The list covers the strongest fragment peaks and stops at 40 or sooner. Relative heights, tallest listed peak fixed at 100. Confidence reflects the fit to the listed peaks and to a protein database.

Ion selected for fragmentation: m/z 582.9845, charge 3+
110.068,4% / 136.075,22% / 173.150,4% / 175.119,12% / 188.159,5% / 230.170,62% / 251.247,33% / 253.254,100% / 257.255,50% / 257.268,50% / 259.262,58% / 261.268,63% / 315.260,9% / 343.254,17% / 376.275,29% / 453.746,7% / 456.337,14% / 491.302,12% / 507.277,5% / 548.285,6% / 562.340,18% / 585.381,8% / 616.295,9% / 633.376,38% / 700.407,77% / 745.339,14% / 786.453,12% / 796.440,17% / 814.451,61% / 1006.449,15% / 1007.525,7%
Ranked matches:
- (tmt)-LIEDNHYAADK(tmt), 0.99
Modified residues: a TMT 6/10/11-plex tag on the N-terminus and a TMT 6/10/11-plex tag on K11 | Formula: C72[13C]8H125N17[15N]2O24 | Precursor mass error: -2.1 ppm | Source protein: Spectrin beta chain (MGAL_10B079156, A0A8B6DFL6) | Location: 1234-1244 | Observed mass: 1745.932 Da | Order taken from the database: none
Ion assignments: 136.075 immonium Y, 230.170 cleaved tag, 315.260 a1+, 343.254 b1+, 376.275 y1+, 456.337 b2+, 491.302 y2+, 562.340 y3+, 585.381 b3+, 633.376 y4+, 700.407 b4+, 786.453 a5+, 796.440 y5+, 814.451 b5+

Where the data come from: This one is from Mytilus galloprovincialis. Recorded for this sample: material: oocytes; multiplexed conditions: seawater control, DMSO 1.5 M, ethylene glycol 1.5 M, each cryoprotectant with flash freezing or monitored slow freezing; fraction: 3. The proteins were cleaved with trypsin. Instrument: LTQ Orbitrap Elite.